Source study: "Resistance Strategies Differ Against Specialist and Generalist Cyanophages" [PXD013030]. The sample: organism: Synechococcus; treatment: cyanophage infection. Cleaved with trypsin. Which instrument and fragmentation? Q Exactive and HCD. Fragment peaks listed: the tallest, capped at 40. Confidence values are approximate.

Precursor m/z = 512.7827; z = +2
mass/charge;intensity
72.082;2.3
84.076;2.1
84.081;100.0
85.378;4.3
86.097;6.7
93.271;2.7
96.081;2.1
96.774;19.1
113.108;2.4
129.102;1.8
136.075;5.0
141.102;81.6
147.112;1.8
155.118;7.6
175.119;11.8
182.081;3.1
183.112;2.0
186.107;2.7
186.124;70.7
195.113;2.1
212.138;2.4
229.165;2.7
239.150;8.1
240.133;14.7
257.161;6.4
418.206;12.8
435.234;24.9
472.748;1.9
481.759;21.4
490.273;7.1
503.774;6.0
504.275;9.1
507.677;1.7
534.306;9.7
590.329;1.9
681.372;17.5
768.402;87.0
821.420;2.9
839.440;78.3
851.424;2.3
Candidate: (cam)-KASFVPYR
Est. probability: 0.50
Runners-up: K(cam)ASFVPYR [0.35]
The fragments leave the site open.
Peak labels for the leading candidate:
  72.082 immonium V
  84.081 immonium K-NH3
  136.075 immonium Y
  175.119 y_1
  186.124 b_1
  229.165 a_2
  239.150 b_2-H2O
  240.133 b_2-NH3
  257.161 b_2
  418.206 y_3-NH3
  435.234 y_3
  503.774 prec-H2O++
  534.306 y_4
  590.329 b_5
  681.372 y_5
  768.402 y_6
  839.440 y_7